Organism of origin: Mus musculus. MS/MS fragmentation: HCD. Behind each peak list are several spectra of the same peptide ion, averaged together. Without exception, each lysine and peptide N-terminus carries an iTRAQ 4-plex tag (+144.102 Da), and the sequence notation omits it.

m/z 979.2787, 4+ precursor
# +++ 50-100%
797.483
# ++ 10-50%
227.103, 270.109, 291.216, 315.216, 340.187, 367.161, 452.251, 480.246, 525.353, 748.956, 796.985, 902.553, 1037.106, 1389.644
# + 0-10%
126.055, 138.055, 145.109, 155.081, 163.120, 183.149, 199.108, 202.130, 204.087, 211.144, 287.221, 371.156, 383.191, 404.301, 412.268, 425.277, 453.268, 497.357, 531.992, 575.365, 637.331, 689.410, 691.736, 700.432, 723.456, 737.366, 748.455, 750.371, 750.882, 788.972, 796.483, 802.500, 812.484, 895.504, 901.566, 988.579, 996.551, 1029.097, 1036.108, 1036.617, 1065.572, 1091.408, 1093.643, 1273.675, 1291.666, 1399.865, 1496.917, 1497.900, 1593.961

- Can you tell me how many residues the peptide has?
  Its length is 33 residues.

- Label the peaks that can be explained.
  291.216 y1+; 404.301 y2+; 575.365 y4+; 689.410 y5+; 802.500 y6+; 901.566 y7+; 1399.865 y10+; 700.432 y10++; 1496.917 y11+; 748.956 y11++; 1593.961 y12+; 797.483 y12++; 531.992 y12+++; 902.553 y14++; 988.579 y16++; 1037.106 y17++; 691.736 y17+++; 1093.643 y18++; 202.130 b1+; 315.216 b2+; 412.268 b3+; 525.353 b4+; 723.456 b6+; 895.504 b8+; 996.551 b9+; 1389.644 b12+; 788.972 y12-NH3++; 1065.572 b10-H3PO4+; 1291.666 b12-H3PO4+; 287.221 a2+; 497.357 a4+; 155.081 internal-PG; 183.149 internal-IP-CO; 199.108 internal-PT; 211.144 internal-IP; 227.103 internal-PE; 270.109 internal-PGD; 340.187 internal-PEL; 367.161 internal-PGDP; 371.156 internal-PTGD; 383.191 internal-LPGD; 453.268 internal-PELL; 480.246 internal-PGDPL; 145.109 tag ion; 1497.900 y11+ iso1

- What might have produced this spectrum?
  GIPLPTGDTS(+79.97)PEPELLPGDPLPPPKEVINGNIK (98%)

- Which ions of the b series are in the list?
  b1, b2, b3, b4, b6, b8, b9 and b12.

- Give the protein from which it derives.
  Eukaryotic translation initiation factor 3 subunit G (Eif3g, Q9Z1D1), residues 33 to 65.